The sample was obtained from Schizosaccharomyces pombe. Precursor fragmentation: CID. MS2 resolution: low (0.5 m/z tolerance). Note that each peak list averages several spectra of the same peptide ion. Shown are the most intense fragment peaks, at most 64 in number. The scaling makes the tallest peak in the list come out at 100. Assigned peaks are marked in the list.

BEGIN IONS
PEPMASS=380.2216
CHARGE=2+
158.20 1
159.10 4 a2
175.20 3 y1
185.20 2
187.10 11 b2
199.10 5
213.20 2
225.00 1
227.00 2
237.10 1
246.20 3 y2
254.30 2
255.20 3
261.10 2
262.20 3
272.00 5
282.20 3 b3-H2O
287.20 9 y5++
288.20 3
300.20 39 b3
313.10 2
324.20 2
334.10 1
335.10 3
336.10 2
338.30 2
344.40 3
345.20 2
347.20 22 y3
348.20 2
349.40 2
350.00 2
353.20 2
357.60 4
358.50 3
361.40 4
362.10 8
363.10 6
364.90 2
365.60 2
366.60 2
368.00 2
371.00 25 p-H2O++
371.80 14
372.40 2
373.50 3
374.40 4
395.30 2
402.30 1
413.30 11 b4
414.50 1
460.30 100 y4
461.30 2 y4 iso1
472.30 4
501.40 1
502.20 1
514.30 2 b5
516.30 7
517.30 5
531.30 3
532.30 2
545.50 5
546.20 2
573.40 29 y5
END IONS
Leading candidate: DAIITAR [about even]; or DALLTAR [about even]
The sequence fits with Ile and with Leu.